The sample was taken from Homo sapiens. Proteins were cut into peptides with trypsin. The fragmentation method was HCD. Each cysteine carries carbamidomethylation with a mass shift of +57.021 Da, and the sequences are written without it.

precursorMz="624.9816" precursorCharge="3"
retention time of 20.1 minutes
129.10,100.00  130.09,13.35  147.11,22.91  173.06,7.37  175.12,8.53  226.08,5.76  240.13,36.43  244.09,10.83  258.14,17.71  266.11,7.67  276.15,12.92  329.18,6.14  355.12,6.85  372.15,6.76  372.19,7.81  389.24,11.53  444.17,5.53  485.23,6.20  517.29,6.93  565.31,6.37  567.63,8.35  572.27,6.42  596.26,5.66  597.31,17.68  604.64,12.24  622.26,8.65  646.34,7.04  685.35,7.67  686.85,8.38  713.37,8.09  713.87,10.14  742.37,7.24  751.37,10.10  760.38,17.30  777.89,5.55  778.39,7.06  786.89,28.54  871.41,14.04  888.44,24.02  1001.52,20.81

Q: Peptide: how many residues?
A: The peptide is 15 residues long.

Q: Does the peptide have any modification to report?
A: Yes, it is modified: carbamylation on the N-terminus.

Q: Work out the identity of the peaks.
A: y(1) +K = 147.11; y(2) +E = 276.15; y(3) +L = 389.24; y(4) +Q = 517.29; y(5) +E = 646.34; y(6) +N = 760.38; y(7) +Q = 888.44; y(8) +I = 1001.52; y(9)^2 +K = 565.31; y(11)^2 +NE = 686.85; y(12)^2 +E = 751.37; y(13)^2 +A = 786.89; y(14)^3 +K = 567.63; b(1) +(carb)-E = 173.06; b(3) +KA = 372.19; y(1)-H2O = 129.10; y(1)-NH3 = 130.09; y(2)-H2O = 258.14; y(6)-H2O = 742.37; y(7)-NH3 = 871.41; y(13)-H2O^2 = 777.89; y(13)-NH3^2 = 778.39; internal-EN-H2O = 226.08; internal-EN = 244.09; internal-KAE = 329.18; internal-QNE = 372.15; internal-AENE = 444.17; internal-IQNE = 485.23

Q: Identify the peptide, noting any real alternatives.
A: {"(carb)-EKAENEKIQNEQLEK": "99%"}